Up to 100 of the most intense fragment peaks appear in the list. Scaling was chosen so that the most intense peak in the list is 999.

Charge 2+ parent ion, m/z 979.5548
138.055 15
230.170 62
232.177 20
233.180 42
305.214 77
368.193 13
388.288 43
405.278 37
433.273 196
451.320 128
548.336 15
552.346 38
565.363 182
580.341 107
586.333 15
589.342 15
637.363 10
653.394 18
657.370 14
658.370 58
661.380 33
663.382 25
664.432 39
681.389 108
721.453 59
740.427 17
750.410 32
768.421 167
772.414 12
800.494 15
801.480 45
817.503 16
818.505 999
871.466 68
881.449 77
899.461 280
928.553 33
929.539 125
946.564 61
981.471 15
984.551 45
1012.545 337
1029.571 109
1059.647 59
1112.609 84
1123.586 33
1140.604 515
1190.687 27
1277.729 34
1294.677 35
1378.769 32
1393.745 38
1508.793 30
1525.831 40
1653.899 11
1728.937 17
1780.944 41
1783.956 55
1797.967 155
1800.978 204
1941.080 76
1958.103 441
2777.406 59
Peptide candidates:
#1 (tmtpro)-QFTSMLQPGVNK(tmtpro), probability 0.99
Precursor error: -0.1 ppm
Bond coverage: 11 of 11
Source protein: Potassium/sodium hyperpolarization-activated cyclic nucleotide-gated channel 1 (Hcn1, Q9JKB0)
Order not shown by the fragments: none
Peak assignments: 818.505 = y5, 1140.604 = b7, 1958.103 = prec, 1012.545 = b6, 899.461 = b5, 433.273 = b1, 565.363 = y2, 768.421 = b4, 451.320 = y1, 929.539 = y6-NH3, 681.389 = b3, 580.341 = b2, 1112.609 = a7, 881.449 = b5-H2O, 305.214 = cleaved tag, 871.466 = a5, 946.564 = y6, 721.453 = y4, 1059.647 = y7, 984.551 = a6, 801.480 = y5-NH3, 1525.831 = y11, 664.432 = y3, 552.346 = a2, 1393.745 = b10, 405.278 = a1, 1294.677 = b9, 1277.729 = y9, 1123.586 = b7-NH3, 750.410 = b4-H2O, 1378.769 = y10, 1190.687 = y8, 663.382 = b3-H2O, 653.394 = a3, 740.427 = a4, 548.336 = y2-NH3, 368.193 = int(PGVN)

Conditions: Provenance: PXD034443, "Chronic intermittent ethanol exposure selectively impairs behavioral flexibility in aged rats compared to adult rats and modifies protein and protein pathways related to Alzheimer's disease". Organism(s): Rattus norvegicus. Sample details: material: hippocampus; time: aged (70 weeks old at start); tmt mix: ethanol gavage and water gavage rats; fraction: 5. Cleavage enzyme: trypsin. Mass spectrometer used: Q Exactive HF.